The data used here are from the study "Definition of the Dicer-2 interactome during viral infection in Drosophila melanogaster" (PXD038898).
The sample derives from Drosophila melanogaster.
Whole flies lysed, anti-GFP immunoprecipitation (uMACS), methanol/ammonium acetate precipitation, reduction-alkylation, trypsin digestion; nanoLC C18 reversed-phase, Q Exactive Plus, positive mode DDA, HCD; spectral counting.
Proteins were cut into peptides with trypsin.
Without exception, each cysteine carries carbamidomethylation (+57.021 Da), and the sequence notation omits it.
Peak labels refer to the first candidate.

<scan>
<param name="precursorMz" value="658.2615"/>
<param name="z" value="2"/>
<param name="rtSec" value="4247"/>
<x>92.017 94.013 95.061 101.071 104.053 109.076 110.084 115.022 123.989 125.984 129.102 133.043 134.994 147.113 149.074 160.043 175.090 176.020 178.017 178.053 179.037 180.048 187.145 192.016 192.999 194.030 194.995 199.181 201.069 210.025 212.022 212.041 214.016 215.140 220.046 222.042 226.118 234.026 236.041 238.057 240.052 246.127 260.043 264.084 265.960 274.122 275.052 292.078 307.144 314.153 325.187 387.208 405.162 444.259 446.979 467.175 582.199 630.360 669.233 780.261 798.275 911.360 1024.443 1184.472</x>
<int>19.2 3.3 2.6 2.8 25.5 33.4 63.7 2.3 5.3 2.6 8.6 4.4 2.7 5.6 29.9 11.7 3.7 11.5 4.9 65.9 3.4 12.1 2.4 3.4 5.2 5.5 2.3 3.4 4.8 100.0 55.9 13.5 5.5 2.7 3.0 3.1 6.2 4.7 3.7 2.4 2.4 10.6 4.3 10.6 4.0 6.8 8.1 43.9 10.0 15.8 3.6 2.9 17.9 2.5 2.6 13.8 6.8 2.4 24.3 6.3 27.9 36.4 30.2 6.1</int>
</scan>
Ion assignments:
| m/z | ion |
|---|---|
| 147.113 | y(1) +K |
| 307.144 | y(2) +C |
| 467.175 | y(3) +C |
| 582.199 | y(4) +D |
| 669.233 | y(5) +S |
| 798.275 | y(6) +E |
| 911.360 | y(7) +L |
| 1024.443 | y(8) +L |
| 1184.472 | y(9) +C |
| 292.078 | b(2) +MC |
| 405.162 | b(3) +L |
| 129.102 | y(1)-H2O |
| 780.261 | y(6)-H2O |
| 264.084 | a(2) |
| 387.208 | int(CLL) |
| 104.053 | immonium M |
| 133.043 | immonium C(cam) |
ID: MCLLESDCCK
Estimated confidence: confident
Mods: only the fixed ones; Formula: C50H86N14O19S4; Calculated monoisotopic mass: 1314.5077 Da; Explained intensity: 33%; Cleavages seen: 9 of 9; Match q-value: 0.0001; Taxon: Drosophila melanogaster; Precursor neutral mass: 1314.508 Da; Stretches of unproven order: none